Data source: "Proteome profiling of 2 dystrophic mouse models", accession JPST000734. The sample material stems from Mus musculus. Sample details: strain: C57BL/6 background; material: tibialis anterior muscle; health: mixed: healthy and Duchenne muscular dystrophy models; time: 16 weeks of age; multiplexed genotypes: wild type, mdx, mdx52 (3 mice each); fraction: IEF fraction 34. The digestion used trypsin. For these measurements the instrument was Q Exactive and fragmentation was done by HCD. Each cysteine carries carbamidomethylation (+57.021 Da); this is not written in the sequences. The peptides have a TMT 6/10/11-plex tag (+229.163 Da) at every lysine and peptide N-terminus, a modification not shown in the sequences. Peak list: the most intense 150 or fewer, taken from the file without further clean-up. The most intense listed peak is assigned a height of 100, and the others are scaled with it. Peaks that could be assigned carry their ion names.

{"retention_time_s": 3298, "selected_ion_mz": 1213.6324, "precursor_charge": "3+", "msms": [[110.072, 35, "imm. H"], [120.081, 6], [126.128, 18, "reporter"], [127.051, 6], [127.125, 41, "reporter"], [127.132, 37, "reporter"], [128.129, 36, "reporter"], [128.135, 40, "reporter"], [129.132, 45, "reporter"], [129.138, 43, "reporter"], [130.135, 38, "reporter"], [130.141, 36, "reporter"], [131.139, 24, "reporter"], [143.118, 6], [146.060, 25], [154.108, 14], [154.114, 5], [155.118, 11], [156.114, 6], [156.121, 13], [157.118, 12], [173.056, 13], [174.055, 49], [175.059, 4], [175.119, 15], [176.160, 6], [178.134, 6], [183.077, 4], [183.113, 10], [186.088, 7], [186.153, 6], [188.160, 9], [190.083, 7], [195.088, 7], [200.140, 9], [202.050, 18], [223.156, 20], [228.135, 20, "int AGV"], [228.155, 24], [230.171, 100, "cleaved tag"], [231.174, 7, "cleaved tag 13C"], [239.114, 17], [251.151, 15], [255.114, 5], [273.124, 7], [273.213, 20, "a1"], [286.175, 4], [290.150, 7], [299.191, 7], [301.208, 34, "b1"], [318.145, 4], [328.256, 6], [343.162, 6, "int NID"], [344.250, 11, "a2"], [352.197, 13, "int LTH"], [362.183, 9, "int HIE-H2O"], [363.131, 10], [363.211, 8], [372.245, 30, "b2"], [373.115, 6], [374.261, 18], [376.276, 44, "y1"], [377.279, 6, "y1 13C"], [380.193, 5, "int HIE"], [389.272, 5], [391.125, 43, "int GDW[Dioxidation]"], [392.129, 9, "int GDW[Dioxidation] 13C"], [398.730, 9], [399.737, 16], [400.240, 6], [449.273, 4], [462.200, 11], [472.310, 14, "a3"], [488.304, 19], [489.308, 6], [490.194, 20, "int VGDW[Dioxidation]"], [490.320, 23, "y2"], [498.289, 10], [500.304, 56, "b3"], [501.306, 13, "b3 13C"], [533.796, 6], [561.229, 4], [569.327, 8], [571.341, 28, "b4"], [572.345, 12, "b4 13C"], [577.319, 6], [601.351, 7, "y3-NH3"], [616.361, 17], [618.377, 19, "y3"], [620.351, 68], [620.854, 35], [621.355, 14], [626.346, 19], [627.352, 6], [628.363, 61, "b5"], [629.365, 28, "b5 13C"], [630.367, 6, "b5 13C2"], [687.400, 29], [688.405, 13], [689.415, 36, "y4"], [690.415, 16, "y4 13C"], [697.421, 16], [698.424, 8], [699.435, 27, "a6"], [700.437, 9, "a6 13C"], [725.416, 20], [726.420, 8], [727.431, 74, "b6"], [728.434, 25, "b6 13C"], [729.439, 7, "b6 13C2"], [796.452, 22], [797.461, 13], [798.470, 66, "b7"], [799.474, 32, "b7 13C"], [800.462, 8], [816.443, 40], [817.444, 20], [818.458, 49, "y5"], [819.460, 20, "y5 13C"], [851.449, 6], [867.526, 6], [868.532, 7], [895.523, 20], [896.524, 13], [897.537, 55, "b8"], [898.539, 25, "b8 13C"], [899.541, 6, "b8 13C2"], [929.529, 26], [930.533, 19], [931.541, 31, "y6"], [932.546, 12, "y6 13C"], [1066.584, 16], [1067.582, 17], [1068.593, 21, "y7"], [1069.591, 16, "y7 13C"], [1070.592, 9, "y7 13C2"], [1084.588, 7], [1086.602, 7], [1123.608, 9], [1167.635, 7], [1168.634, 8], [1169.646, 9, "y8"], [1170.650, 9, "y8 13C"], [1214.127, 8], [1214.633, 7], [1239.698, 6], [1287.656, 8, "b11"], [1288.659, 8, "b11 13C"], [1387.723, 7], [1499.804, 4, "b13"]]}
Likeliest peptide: AAQAGVAVGDW[Dioxidation]VLNIDGENAGSLTHIEAQNK, probability 0.85
Theoretical neutral mass: 3637.8742 Da
Error: +0.3 ppm
Bond coverage: 18 of 30
Source protein: PDZ and LIM domain protein 7 (Pdlim7, Q3TJD7)
Protein positions: 39-69
Organism: Mus musculus
Precursor neutral mass: 3637.875 Da
Residues whose order the peaks leave open: G9-W11, V12-L13, N14-L23